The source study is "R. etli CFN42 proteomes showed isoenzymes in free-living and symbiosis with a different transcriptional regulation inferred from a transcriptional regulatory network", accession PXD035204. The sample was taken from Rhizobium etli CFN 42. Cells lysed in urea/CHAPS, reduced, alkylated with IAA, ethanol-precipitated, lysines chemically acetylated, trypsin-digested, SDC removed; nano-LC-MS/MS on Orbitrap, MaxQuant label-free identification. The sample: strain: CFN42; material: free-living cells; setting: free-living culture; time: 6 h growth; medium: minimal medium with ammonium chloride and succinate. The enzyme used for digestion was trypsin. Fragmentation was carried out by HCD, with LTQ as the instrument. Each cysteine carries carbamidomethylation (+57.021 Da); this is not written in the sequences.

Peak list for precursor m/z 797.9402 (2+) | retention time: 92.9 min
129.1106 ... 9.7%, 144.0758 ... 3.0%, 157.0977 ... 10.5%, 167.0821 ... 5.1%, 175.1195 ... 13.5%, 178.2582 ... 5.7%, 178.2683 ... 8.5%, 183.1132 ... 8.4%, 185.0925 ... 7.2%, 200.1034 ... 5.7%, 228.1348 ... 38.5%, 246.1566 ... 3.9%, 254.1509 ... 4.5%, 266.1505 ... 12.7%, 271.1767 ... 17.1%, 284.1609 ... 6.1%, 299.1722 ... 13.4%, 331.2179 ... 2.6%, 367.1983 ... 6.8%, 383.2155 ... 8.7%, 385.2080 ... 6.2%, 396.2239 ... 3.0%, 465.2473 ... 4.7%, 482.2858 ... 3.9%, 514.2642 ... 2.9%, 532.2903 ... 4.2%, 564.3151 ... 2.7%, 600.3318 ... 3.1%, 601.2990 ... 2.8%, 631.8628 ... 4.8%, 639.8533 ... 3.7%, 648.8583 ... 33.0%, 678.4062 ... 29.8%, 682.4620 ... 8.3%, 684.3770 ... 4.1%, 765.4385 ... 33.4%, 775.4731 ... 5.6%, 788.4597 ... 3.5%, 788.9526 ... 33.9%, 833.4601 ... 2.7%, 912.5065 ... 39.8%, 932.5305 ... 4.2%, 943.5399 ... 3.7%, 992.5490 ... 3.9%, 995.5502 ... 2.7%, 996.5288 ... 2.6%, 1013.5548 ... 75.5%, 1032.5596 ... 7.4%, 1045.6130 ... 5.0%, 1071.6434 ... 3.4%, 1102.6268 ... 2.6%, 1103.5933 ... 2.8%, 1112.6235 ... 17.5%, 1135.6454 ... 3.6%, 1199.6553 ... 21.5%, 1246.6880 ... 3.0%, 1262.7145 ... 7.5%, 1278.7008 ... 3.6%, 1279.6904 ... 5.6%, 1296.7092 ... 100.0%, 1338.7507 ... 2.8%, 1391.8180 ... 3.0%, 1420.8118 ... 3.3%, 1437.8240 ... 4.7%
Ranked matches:
  VGAAPSVTFSPVVHAR - 0.99
Theoretical neutral mass: 1593.8627 Da
Mass error: +2.0 ppm
Bonds covered: 13 of 15
Precursor neutral mass: 1593.866 Da
Order not fixed by the main ion series: V1-G2, P11-V12
Identified fragments:
129.1106 ... 9.7% = n/a, 144.0758 ... 3.0% = n/a, 157.0977 ... 10.5% = b2, 167.0821 ... 5.1% = int. PS-H2O, 175.1195 ... 13.5% = y1, 178.2582 ... 5.7% = n/a, 178.2683 ... 8.5% = n/a, 183.1132 ... 8.4% = n/a, 185.0925 ... 7.2% = int. PS, 200.1034 ... 5.7% = int. GAA, 228.1348 ... 38.5% = b3, 246.1566 ... 3.9% = y2, 254.1509 ... 4.5% = n/a, 266.1505 ... 12.7% = int. PSV-H2O, 271.1767 ... 17.1% = a4, 284.1609 ... 6.1% = int. PSV, 299.1722 ... 13.4% = b4, 331.2179 ... 2.6% = n/a, 367.1983 ... 6.8% = n/a, 383.2155 ... 8.7% = y3, 385.2080 ... 6.2% = int. PSVT, 396.2239 ... 3.0% = b5, 465.2473 ... 4.7% = b6-H2O, 482.2858 ... 3.9% = y4, 514.2642 ... 2.9% = n/a, 532.2903 ... 4.2% = n/a, 564.3151 ... 2.7% = b7-H2O, 600.3318 ... 3.1% = y11(2+), 601.2990 ... 2.8% = n/a, 631.8628 ... 4.8% = n/a, 639.8533 ... 3.7% = y12-H2O(2+), 648.8583 ... 33.0% = y12(2+), 678.4062 ... 29.8% = y6, 682.4620 ... 8.3% = n/a, 684.3770 ... 4.1% = y13(2+), 765.4385 ... 33.4% = y7, 775.4731 ... 5.6% = n/a, 788.4597 ... 3.5% = n/a, 788.9526 ... 33.9% = n/a, 833.4601 ... 2.7% = n/a, 912.5065 ... 39.8% = y8, 932.5305 ... 4.2% = n/a, 943.5399 ... 3.7% = n/a, 992.5490 ... 3.9% = n/a, 995.5502 ... 2.7% = y9-H2O, 996.5288 ... 2.6% = n/a, 1013.5548 ... 75.5% = y9, 1032.5596 ... 7.4% = n/a, 1045.6130 ... 5.0% = n/a, 1071.6434 ... 3.4% = n/a, 1102.6268 ... 2.6% = n/a, 1103.5933 ... 2.8% = n/a, 1112.6235 ... 17.5% = y10, 1135.6454 ... 3.6% = n/a, 1199.6553 ... 21.5% = y11, 1246.6880 ... 3.0% = n/a, 1262.7145 ... 7.5% = n/a, 1278.7008 ... 3.6% = y12-H2O, 1279.6904 ... 5.6% = y12-NH3, 1296.7092 ... 100.0% = y12, 1338.7507 ... 2.8% = n/a, 1391.8180 ... 3.0% = n/a, 1420.8118 ... 3.3% = n/a, 1437.8240 ... 4.7% = n/a